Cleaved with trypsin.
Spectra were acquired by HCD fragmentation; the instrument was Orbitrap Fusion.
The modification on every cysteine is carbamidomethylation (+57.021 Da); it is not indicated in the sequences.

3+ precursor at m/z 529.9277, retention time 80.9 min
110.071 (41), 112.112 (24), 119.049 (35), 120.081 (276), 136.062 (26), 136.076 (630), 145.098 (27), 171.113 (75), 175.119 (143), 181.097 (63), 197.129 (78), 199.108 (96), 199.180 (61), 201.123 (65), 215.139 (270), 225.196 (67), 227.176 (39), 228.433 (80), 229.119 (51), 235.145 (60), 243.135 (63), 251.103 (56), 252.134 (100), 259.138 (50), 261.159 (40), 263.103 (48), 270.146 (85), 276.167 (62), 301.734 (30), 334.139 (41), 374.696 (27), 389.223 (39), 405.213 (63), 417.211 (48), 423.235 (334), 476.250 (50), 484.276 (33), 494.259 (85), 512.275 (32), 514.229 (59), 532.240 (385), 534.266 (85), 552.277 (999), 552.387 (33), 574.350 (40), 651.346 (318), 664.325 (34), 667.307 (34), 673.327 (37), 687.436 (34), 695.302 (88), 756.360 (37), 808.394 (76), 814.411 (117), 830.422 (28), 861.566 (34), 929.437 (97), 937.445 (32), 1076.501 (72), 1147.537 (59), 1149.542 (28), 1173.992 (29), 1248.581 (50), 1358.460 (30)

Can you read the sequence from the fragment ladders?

The precursor ion (m/z 529.9277, charge 3+) has a neutral mass of 1586.761 Da.

In the y series, reading runs from the C-terminus and begins at water plus a proton (19.018):
y1 175.119: +156.101 = R
y2 276.167: +101.048 = T
y3 423.235: +147.068 = F
y4 552.277: +129.042 = E
y5 651.346: +99.069 = V
y6 814.411: +163.065 = Y
y7 929.437: +115.026 = D
y8 1076.501: +147.064 = F
y9 1147.537: +71.036 = A
y10 1248.581: +101.044 = T
MH+ exceeds the last y ion by 339.19, corresponding to a gap that this step does not resolve

Reading the b ions from the N-terminus, with a proton (1.007) as the start:
b2 243.135: +242.128 = a gap (could be E + L/I, or K + N, in either order)
b? 512.275: +269.140 = a gap that this step does not resolve
b? 937.445: +425.170 = a gap that this step does not resolve

Between the cleavages of b 243.135 and y 1248.581, by the precursor mass: 97.06 = P

Putting the steps together: <242.128>PTAFDYVEFTR. This is not a full sequence.

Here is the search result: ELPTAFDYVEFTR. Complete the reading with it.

EL accounts for the 242.128 gap (calc. 242.127).
Peptide mass: 1586.762 Da (calculated).

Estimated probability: 0.99
Interpreted peaks: y1 +R = 175.119, y2 +T = 276.167, y3 +F = 423.235, y4 +E = 552.277, y5 +V = 651.346, y6 +Y = 814.411, y7 +D = 929.437, y8 +F = 1076.501, y9 +A = 1147.537, y10 +T = 1248.581, y11++ +P = 673.327, b2 +EL = 243.135, b5 +PTA = 512.275, b8 +FDY = 937.445, y2-NH3 = 259.138, y4-H2O = 534.266, y11-H2O++ = 664.325, b5-H2O = 494.259, b7-H2O = 756.360, a2 = 215.139, a5 = 484.276, PT-CO internal = 171.113, PT-H2O internal = 181.097, PT internal = 199.108, VE-CO internal = 201.123, VE internal = 229.119, PTA-H2O internal = 252.134, FD internal = 263.103, PTA internal = 270.146, AFD internal = 334.139, PTAF internal = 417.211, PTAFD internal = 532.240, PTAFDY internal = 695.302, immonium F = 120.081, immonium Y = 136.076